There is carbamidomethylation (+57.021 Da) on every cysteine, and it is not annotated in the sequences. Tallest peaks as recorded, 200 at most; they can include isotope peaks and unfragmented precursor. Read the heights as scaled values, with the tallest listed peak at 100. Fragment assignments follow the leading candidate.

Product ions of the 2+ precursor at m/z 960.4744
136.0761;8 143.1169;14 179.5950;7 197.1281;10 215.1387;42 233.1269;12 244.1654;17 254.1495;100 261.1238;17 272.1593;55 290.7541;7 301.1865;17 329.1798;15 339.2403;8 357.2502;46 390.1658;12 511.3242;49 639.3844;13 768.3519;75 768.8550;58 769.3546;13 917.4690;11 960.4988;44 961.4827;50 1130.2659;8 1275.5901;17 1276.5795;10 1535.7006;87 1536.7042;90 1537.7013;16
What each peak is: Imm-Y = 136.0761, b2-18 = 197.1281, b2 = 215.1387, internal PY-28 = 233.1269, y2 = 244.1654, b3-18 = 254.1495, internal PY = 261.1238, b3 = 272.1593, y3 = 301.1865, internal PYE = 390.1658, y5 = 511.3242, y6 = 639.3844, y13^2+ = 768.3519, y13^2+ isotope = 768.8550, y13^2+ 2nd isotope = 769.3546, y8 = 917.4690, y11 = 1275.5901, y13 = 1535.7006, y13 isotope = 1536.7042, y13 2nd isotope = 1537.7013
Likeliest peptide: LTGIPYENDYDQPLGPK (0.99)
PTMs: none
Formula: C87H130N20O29
Explained intensity: 78%
Cleavages seen: 9 of 16
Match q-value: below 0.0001
From protein: GST C-terminal domain-containing protein (TRIADDRAFT_18286, B3RJS2)
Precursor neutral mass: 1918.934 Da

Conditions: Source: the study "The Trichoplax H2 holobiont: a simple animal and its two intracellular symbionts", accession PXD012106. The sample originates from Trichoplax sp. H2. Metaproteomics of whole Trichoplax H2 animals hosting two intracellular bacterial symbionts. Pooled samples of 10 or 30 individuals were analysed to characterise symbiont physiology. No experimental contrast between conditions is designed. Sample conditions: material: whole animals. Cleavage enzyme: trypsin. Which instrument and fragmentation? Q Exactive and HCD.